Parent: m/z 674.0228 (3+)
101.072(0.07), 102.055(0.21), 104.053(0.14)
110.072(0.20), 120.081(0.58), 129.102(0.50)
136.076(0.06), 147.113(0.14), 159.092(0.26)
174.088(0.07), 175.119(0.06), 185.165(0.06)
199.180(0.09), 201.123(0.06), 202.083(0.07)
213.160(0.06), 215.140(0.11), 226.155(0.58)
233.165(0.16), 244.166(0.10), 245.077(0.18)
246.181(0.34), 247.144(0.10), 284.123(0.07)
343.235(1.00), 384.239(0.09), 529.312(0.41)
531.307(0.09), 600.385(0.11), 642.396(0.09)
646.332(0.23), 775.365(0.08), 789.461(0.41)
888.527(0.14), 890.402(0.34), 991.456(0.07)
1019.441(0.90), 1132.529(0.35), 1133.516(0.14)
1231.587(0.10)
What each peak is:
- 246.181: y2+ +KV
- 343.235: y3+ +P
- 529.312: y4+ +W
- 642.396: y5+ +I
- 789.461: y6+ +F
- 888.527: y7+ +V
- 384.239: b3+ +RIN
- 531.307: b4+ +F
- 646.332: b5+ +D
- 775.365: b6+ +E
- 890.402: b7+ +D
- 1019.441: b8+ +E
- 1132.529: b9+ +L
- 1231.587: b10+ +V
- 185.165: LV-CO internal
- 213.160: LV internal
- 226.155: PK internal
- 245.077: DE internal
- 247.144: VF internal
- 102.055: imm(E)
- 120.081: imm(F)
- 159.092: imm(W)
Rank 1: RINFDEDELVFIWPKV, 0.99
Modified residues: none
Elemental formula: C96H142N22O26
Theoretical neutral mass: 2019.0466 Da
Mass error: +0.0 ppm
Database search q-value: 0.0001
Protein match: Putative ATP-dependent helicase YeeB (yeeB, O34469)
Species: Bacillus subtilis
Measured neutral mass: 2019.047 Da
Order not fixed by the main ion series: R1-N3, K15-V16

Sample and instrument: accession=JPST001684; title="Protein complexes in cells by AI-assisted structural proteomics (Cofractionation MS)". The sample was obtained from Bacillus subtilis subsp. subtilis str. 168. Sample details: strain: 168. Digestion enzyme: trypsin. Instrument of acquisition: Q Exactive.